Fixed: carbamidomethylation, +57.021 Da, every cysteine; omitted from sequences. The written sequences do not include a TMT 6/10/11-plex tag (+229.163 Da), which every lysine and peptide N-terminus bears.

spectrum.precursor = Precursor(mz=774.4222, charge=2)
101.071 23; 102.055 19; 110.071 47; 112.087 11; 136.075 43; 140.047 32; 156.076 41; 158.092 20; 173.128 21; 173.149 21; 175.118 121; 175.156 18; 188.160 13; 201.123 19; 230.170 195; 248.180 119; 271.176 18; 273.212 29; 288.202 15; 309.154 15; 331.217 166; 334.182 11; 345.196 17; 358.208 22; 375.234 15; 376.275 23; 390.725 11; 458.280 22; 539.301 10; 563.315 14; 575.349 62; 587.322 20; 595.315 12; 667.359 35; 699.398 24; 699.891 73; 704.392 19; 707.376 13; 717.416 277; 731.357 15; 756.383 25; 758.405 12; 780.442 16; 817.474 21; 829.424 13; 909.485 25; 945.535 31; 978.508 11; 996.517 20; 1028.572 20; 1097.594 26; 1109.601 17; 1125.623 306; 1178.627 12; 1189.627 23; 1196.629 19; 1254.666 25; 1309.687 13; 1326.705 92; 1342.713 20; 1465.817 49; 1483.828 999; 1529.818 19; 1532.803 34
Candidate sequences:
* EPM[+15.9949]QLESLSIR (confident, 99%)
Calculated mass: 1546.8228 Da; Precursor error: +4.6 ppm; Explained intensity: 36%; Bond coverage: 8 of 10; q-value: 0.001; Observed mass: 1546.830 Da
What each peak is: y1 at 175.118, y2 at 288.202, y3 at 375.234, y5 at 575.349, y6 at 704.392, y7 at 817.474, y8 at 945.535, y10 at 1189.627, y10++ at 595.315, b4 at 731.357, y1-NH3 at 158.092, y2-NH3 at 271.176, y3-NH3 at 358.208, y9-CH4SO at 1028.572, y10-CH4SO at 1125.623, y10-CH4SO++ at 563.315, b3-CH4SO at 539.301, b4-CH4SO at 667.359, b5-CH4SO at 780.442, b6-CH4SO at 909.485, b7-CH4SO at 996.517, b8-CH4SO at 1109.601, b9-CH4SO at 1196.629, a1 at 331.217, Imm-Q at 101.071, Imm-E at 102.055, Imm-R-NH3 at 112.087, whole tag at 230.170

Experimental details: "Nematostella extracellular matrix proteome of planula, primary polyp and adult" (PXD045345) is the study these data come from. This one is from Nematostella vectensis. Sample details: material: decellularized mesoglea (extracellular matrix). Proteins were digested with trypsin. Measured on Q Exactive.